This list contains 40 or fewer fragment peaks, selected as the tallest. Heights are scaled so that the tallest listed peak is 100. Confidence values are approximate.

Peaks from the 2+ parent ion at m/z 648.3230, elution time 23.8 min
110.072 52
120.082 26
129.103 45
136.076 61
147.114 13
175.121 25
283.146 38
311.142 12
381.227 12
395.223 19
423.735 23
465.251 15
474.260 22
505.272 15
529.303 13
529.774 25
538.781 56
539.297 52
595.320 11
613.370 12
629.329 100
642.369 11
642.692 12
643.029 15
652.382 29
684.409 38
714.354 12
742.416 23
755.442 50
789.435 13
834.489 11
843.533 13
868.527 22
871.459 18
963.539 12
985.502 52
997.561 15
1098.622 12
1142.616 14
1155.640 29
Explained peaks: 175.121 = y1 +R | 629.329 = y5 | 742.416 = y6 +L | 871.459 = y7 +E | 985.502 = y8 +N | 311.142 = b2 +YF | 283.146 = a2 | 120.082 = imm F | 136.076 = imm Y
Best match: YFNELPVEER (0.99)
Modified residues: none
Calculated mass: 1294.6194 Da
Share of listed intensity explained: 34%
Cleavages seen: 5 of 9
Neutral mass: 1294.631 Da
Termini: one end was not made by the enzyme
Residues whose order the peaks leave open: Y1-F2, P6-E9

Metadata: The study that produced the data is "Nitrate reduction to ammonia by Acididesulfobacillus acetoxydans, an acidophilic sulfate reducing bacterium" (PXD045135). Source organism: Acididesulfobacillus acetoxydans. Proteins were cut into peptides with trypsin. The instrument was Orbitrap Exploris 480, and the fragmentation method was HCD.